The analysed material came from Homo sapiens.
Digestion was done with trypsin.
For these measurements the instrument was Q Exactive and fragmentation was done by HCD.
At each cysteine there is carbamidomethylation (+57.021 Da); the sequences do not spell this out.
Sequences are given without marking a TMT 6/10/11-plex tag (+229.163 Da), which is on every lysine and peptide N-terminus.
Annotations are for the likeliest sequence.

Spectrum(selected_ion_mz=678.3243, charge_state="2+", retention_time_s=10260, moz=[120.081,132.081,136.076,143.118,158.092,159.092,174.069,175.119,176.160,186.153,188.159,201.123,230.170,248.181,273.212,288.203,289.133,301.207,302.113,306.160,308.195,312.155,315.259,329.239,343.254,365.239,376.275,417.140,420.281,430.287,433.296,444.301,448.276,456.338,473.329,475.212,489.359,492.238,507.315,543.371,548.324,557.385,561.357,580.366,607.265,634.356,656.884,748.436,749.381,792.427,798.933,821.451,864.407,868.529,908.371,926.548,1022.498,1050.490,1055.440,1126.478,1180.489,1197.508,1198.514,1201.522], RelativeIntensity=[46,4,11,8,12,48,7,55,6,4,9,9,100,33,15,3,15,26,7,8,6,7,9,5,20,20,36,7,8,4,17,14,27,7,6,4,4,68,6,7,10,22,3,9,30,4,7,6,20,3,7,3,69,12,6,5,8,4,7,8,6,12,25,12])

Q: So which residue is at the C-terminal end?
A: R, that is, arginine.

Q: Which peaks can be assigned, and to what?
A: 120.081 imm F; 158.092 y1-NH3; 159.092 imm W; 175.119 y1; 230.170 intact tag; 273.212 a1; 289.133 y2-NH3; 301.207 b1; 302.113 internal-WD; 306.160 y2; 417.140 internal-WDD; 420.281 a2; 448.276 b2; 475.212 y3-NH3; 492.238 y3; 607.265 y4; 634.356 b3; 749.381 b4; 864.407 b5; 908.371 y6; 1022.498 a6; 1050.490 b6; 1055.440 y7

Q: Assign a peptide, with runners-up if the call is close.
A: AFWDDWMR
How sure: almost certain, 99%

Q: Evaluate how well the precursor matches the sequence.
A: Error in ppm: +0.7 (calculated m/z 678.3238).